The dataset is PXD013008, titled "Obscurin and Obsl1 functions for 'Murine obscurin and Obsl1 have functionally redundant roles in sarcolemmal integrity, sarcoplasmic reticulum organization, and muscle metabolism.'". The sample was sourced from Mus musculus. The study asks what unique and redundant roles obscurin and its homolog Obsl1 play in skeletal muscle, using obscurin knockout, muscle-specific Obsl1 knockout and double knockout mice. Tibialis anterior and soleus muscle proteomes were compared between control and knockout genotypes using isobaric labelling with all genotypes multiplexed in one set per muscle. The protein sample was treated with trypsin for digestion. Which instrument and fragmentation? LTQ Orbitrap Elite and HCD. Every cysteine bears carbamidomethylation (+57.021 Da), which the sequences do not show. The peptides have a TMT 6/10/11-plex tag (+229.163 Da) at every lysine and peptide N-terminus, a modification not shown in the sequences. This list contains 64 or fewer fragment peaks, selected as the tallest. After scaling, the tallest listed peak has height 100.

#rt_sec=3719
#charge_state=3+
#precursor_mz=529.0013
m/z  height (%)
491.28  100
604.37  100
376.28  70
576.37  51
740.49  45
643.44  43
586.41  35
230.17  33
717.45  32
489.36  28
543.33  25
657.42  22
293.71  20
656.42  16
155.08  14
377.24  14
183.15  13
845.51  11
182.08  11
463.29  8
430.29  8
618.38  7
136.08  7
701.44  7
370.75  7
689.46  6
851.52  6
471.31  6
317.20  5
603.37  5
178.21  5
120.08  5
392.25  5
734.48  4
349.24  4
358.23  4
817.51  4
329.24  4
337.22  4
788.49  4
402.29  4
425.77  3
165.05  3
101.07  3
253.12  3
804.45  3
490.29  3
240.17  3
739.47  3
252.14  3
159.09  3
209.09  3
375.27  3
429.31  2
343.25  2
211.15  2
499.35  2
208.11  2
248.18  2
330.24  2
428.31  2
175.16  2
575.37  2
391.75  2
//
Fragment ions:
  376.28 y1+
  489.36 y2+
  586.41 y3+
  293.71 y3++
  643.44 y4+
  740.49 y5+
  370.75 y5++
  377.24 b1+
  491.28 b2+
  604.37 b3+
  717.45 b4+
  845.51 b5+
  851.52 y6-NH3+
  349.24 a1+
  463.29 a2+
  576.37 a3+
  689.46 a4+
  817.51 a5+
  155.08 internal PG
  183.15 internal PI-CO
  211.15 internal PI
  252.14 internal PGP
  101.07 imm. Q
  120.08 imm. F
  230.17 intact tag
Interpretation: FNIIQPGPIK [near certain]
Modified residues: only the fixed ones
Elemental formula: C70[13C]8H127N15[15N]2O17
Monoisotopic mass: 1583.9805 Da
Error: +1.0 ppm
Matched intensity: 77%
Taxon: Mus musculus
Residues whose order the peaks leave open: none